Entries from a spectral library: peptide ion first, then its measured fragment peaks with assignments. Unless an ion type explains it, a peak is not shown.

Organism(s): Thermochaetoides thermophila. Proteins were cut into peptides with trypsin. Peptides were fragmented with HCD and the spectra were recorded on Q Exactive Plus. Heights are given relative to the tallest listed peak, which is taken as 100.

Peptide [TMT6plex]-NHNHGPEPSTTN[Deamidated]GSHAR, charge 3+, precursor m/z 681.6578
1028.478:100 y_10
595.316:42 b_3
395.201:40 b_5^2
527.267:40 y_5
110.071:37 immonium H
732.374:26 b_4
1311.593:23 y_13
508.251:22 b_7^2
931.420:21 y_9
366.690:20 b_4^2
344.213:17 b_1
481.274:17 b_2
789.398:16 b_5
1254.571:16 y_12
704.379:15 a_4
642.295:14 y_6
844.390:13 y_8
743.344:13 y_7
443.727:12 b_6^2
155.081:12 internal GP
175.119:10 y_1
675.984:10 p-17^3
499.737:9 b_7-17^2
1157.519:9 y_11
453.275:9 a_2
386.689:9 b_5-17^2
514.743:8 y_10^2
1140.512:7 y_11-18+i
1010.461:7 y_10-18
230.170:7 tag ion
1139.513:7 y_11-18
358.178:7 b_4-17^2
567.321:7 a_3
227.103:6 internal PE
383.215:6 y_3
1293.584:6 y_13-18
195.088:5 internal HG
Chance of being right: 0.99